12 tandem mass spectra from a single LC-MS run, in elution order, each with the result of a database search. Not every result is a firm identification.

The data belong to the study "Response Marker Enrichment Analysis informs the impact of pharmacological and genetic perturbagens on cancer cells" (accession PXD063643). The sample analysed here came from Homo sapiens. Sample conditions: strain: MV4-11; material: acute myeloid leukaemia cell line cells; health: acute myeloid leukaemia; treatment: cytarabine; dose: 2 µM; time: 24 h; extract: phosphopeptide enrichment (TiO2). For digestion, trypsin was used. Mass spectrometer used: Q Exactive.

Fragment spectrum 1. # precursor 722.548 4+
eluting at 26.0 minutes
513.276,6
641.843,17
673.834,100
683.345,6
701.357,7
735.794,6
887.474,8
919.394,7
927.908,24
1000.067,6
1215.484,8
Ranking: {"RATS[Phospho]PSS[Phospho]SVSGDFDDGHHSVSTPGPSR": 0.10, "RATS[Phospho]PS[Phospho]SSVSGDFDDGHHSVSTPGPSR": 0.10, "RATS[Phospho]PSSS[Phospho]VSGDFDDGHHSVSTPGPSR": 0.10, "RAT[Phospho]S[Phospho]PSSSVSGDFDDGHHSVSTPGPSR": 0.05, "another sequence or form": 0.65}
These differ only in where the modification sits.
Annotated peaks for the leading candidate: 513.276 -> y5, 683.345 -> y7-H2O, 701.357 -> y7, 887.474 -> y9, 919.394 -> y18-NH3++, 927.908 -> y18++

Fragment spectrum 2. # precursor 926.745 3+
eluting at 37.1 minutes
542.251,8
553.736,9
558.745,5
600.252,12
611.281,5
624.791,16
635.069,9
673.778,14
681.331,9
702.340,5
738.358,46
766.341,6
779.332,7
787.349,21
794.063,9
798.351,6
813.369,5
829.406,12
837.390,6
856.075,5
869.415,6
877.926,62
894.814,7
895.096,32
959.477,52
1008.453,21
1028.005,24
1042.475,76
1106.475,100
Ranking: {"ARPPS[Phospho]EHNTEFLNVPDQGM[Oxidation]AGMQR": 0.40, "ARPPS[Phospho]EHNTEFLNVPDQGMAGM[Oxidation]QR": 0.30, "ARPPSEHNT[Phospho]EFLNVPDQGM[Oxidation]AGMQR": 0.20}
These differ only in where the modification sits.
From protein: Unconventional myosin-If (MYO1F, O00160)
Annotated peaks for the leading candidate: 553.736 -> y10++, 600.252 -> b10++, 624.791 -> b11-H3PO4++, 673.778 -> b11++, 681.331 -> b12-H3PO4++, 702.340 -> y7-CH4SO, 738.358 -> b13-H3PO4++, 766.341 -> y7, 787.349 -> b13++, 1042.475 -> y10-CH4SO, 1106.475 -> y10

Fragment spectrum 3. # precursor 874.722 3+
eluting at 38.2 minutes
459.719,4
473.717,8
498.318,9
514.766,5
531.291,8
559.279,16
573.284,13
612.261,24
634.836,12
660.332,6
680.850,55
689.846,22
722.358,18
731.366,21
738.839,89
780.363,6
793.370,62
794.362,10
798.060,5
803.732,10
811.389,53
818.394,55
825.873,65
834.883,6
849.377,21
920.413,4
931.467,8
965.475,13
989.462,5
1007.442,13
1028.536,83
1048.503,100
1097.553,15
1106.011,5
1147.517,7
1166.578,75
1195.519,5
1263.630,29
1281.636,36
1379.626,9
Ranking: {"KAPAGQEEPGT[Phospho]PPSS[Phospho]PLSAEQLDR": 0.85, "another sequence or form": 0.15}
Modifications: phosphorylation on T11 and phosphorylation on S15; From protein: Uracil-DNA glycosylase (UNG, P13051)
Annotated peaks: 514.766 -> y9++, 531.291 -> y4, 573.284 -> b12-H3PO4++, 612.261 -> int(PAGQEE), 660.332 -> y5, 689.846 -> y13-H3PO4++, 731.366 -> y6, 738.839 -> y13++, 780.363 -> y14-H3PO4++, 793.370 -> b8-H2O, 794.362 -> b8-NH3, 811.389 -> b8, 818.394 -> y7, 931.467 -> y8, 965.475 -> b10, 1028.536 -> y9, 1048.503 -> b11-H3PO4, 1097.553 -> y10-H3PO4, 1195.519 -> y10, 1281.636 -> y12-H3PO4, 1379.626 -> y12

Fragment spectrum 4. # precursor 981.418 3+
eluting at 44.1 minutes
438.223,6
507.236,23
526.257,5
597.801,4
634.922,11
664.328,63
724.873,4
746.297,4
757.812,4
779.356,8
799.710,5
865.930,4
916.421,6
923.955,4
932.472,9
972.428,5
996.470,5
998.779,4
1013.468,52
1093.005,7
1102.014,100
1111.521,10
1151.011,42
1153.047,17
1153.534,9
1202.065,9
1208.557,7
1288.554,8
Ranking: {"SGGLQTPEC[Carbamidomethyl]LS[Phospho]REGS[Phospho]PIPHDPEFGSK": 0.35, "SGGLQT[Phospho]PEC[Carbamidomethyl]LSREGS[Phospho]PIPHDPEFGSK": 0.10, "another sequence or form": 0.55}
These differ only in where the modification sits.
Annotated peaks for the leading candidate: 507.236 -> y9++, 526.257 -> b6-H2O, 664.328 -> y6, 779.356 -> y7, 916.421 -> y8, 1013.468 -> y9, 1151.011 -> y20-H3PO4++

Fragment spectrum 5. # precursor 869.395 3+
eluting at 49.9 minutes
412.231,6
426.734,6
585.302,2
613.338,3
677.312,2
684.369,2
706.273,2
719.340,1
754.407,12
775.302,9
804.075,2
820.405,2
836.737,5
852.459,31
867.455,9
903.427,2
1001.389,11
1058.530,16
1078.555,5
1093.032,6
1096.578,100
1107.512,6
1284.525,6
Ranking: {"KPS[Phospho]PSES[Phospho]PEPWKPFPAVSPEPR": 0.85, "KPS[Phospho]PS[Phospho]ESPEPWKPFPAVSPEPR": 0.05}
These differ only in where the modification sits.
Modifications: phosphorylation on S3 and phosphorylation on S7; From protein: Chromosome alignment-maintaining phosphoprotein 1 (CHAMP1, Q96JM3)
Annotated peaks for the leading candidate: 426.734 -> y8++, 585.302 -> y5, 684.369 -> y6, 754.407 -> y13++, 775.302 -> b7-H3PO4, 836.737 -> p-H3PO4+++, 852.459 -> y8, 867.455 -> y15++, 1058.530 -> y19-H3PO4++, 1096.578 -> y10, 1107.512 -> y19++, 1284.525 -> b11-H3PO4

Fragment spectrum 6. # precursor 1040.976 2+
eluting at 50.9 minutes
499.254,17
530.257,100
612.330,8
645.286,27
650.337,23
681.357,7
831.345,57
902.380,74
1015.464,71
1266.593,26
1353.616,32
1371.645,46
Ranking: {"AAVQELSS[Phospho]SILAGEDPEER": 0.35, "AAVQELS[Phospho]SSILAGEDPEER": 0.25, "AAVQELSSS[Phospho]ILAGEDPEER": 0.25}
These differ only in where the modification sits.
From protein: Presenilin-1 (PSEN1, P49768)
Annotated peaks for the leading candidate: 499.254 -> b5, 530.257 -> y4, 612.330 -> b6, 645.286 -> y5, 681.357 -> b7-H2O, 831.345 -> y7, 902.380 -> y8, 1015.464 -> y9, 1371.645 -> y13-H3PO4

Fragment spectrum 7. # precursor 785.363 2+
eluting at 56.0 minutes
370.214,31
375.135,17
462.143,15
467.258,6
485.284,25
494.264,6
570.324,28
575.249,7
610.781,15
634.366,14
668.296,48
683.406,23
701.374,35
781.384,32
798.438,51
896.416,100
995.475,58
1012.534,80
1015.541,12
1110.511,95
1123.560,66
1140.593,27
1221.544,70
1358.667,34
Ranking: {"ISMQDVDLSLGS[Phospho]PK": 0.95}
Modifications: phosphorylation on S12; From protein: Neuroblast differentiation-associated protein AHNAK (AHNAK, Q09666)
Annotated peaks: 370.214 -> y4-H3PO4, 375.135 -> int(MQD), 570.324 -> y6-H3PO4, 575.249 -> b5, 610.781 -> y11-H2O++, 668.296 -> y6, 683.406 -> y7-H3PO4, 781.384 -> y7, 798.438 -> y8-H3PO4, 896.416 -> y8, 995.475 -> y9, 1012.534 -> y10-H3PO4, 1110.511 -> y10, 1140.593 -> y11-H3PO4, 1221.544 -> y11-NH3, 1358.667 -> y13-H3PO4

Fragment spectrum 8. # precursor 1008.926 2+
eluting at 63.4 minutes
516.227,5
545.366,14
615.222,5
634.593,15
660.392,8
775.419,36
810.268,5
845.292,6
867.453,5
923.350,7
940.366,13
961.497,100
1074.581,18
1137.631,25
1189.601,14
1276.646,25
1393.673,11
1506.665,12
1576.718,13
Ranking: {"GTGQS[Phospho]DDSDIWDDTALIK": 0.65, "GT[Phospho]GQSDDSDIWDDTALIK": 0.25}
These differ only in where the modification sits.
From protein: Survival motor neuron protein (SMN1, Q16637)
Annotated peaks for the leading candidate: 545.366 -> y5, 660.392 -> y6, 775.419 -> y7, 845.292 -> b9-H3PO4, 961.497 -> y8, 1074.581 -> y9, 1189.601 -> y10, 1276.646 -> y11

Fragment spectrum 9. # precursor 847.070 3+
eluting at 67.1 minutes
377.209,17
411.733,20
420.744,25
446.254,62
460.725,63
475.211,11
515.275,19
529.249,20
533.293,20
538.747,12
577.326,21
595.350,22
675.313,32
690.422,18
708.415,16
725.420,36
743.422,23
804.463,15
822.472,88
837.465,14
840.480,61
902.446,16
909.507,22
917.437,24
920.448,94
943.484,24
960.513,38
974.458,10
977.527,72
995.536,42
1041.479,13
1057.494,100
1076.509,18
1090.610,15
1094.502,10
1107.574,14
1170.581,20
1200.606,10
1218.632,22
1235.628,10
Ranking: {"T[Phospho]PSPLVLEGTIEQSSPPLS[Phospho]PTTK": 0.35, "TPSPLVLEGTIEQS[Phospho]SPPLS[Phospho]PTTK": 0.25, "TPSPLVLEGTIEQSS[Phospho]PPLS[Phospho]PTTK": 0.10, "TPSPLVLEGTIEQS[Phospho]S[Phospho]PPLSPTTK": 0.10, "another sequence or form": 0.20}
These differ only in where the modification sits.
From protein: Lymphocyte-specific protein 1 (LSP1, P33241)
Annotated peaks for the leading candidate: 411.733 -> y8-H3PO4++, 446.254 -> y4, 460.725 -> y8++, 515.275 -> y5-H3PO4, 538.747 -> y10-H2O++, 577.326 -> b6-H3PO4, 675.313 -> b6, 690.422 -> b7-H3PO4, 725.420 -> y7-H3PO4, 822.472 -> y8-H3PO4, 902.446 -> y8-H2O, 909.507 -> y9-H3PO4, 917.437 -> b8, 920.448 -> y8, 974.458 -> b9, 977.527 -> b10-H3PO4, 1057.494 -> b10-H2O, 1076.509 -> y10-H2O, 1090.610 -> b11-H3PO4, 1094.502 -> y10, 1170.581 -> b11-H2O

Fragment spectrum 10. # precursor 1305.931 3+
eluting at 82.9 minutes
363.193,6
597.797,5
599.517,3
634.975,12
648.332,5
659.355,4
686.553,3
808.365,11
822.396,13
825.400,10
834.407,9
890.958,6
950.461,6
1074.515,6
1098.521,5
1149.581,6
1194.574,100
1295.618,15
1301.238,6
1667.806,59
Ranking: {"GQYYGGS[Phospho]LPNVNQIGSGTM[Oxidation]DLPFQTPFQSSGLDTSR": 0.35, "GQYYGGSLPNVNQIGS[Phospho]GTM[Oxidation]DLPFQTPFQSSGLDTSR": 0.25, "GQYYGGSLPNVNQIGSGT[Phospho]M[Oxidation]DLPFQTPFQSSGLDTSR": 0.15, "another sequence or form": 0.25}
These differ only in where the modification sits.
Annotated peaks for the leading candidate: 363.193 -> y3, 597.797 -> y11++, 648.332 -> y6, 808.365 -> b8-H3PO4, 822.396 -> y8, 825.400 -> y15-H2O++, 834.407 -> y15++, 890.958 -> y16++, 950.461 -> y9, 1194.574 -> y11, 1295.618 -> y12, 1667.806 -> y15

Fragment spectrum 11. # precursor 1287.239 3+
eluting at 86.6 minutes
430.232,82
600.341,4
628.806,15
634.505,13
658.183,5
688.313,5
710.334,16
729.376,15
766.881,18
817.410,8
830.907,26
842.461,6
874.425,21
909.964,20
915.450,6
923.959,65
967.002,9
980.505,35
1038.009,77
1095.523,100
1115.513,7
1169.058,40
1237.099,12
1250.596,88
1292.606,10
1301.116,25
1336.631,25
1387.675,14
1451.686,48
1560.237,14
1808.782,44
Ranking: {"NRPEERPTFEYIQSVLDDFYTATESQY[Phospho]QQQP": 0.98}
Modifications: phosphorylation on Y27; From protein: Tyrosine-protein kinase HCK (HCK, P08631)
Annotated peaks: 628.806 -> b10++, 710.334 -> b11++, 766.881 -> b12++, 830.907 -> b13++, 874.425 -> b14++, 915.450 -> b15-NH3++, 923.959 -> b15++, 980.505 -> b8, 1038.009 -> b17++, 1095.523 -> b18++, 1169.058 -> b19++, 1250.596 -> b20++, 1292.606 -> b21-NH3++, 1301.116 -> b21++, 1336.631 -> b22++, 1451.686 -> b24++, 1808.782 -> b29++

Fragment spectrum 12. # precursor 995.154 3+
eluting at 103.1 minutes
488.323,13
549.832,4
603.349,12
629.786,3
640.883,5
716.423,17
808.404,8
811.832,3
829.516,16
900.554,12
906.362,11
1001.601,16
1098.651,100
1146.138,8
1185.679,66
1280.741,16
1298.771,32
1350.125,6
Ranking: {"VEEAS[Phospho]PGRPS[Phospho]SVDTLLSPTALIDSILR": 0.40, "VEEAS[Phospho]PGRPSS[Phospho]VDTLLSPTALIDSILR": 0.35, "VEEAS[Phospho]PGRPSSVDT[Phospho]LLSPTALIDSILR": 0.10, "another sequence or form": 0.15}
These differ only in where the modification sits.
From protein: Heat shock factor protein 1 (HSF1, Q00613)
Annotated peaks for the leading candidate: 488.323 -> y4, 549.832 -> y10++, 603.349 -> y5, 629.786 -> b12-H3PO4++, 640.883 -> y12-H2O++, 716.423 -> y6, 808.404 -> b8-H3PO4, 829.516 -> y7, 900.554 -> y8, 906.362 -> b8, 1001.601 -> y9, 1098.651 -> y10, 1185.679 -> y11, 1280.741 -> y12-H2O, 1298.771 -> y12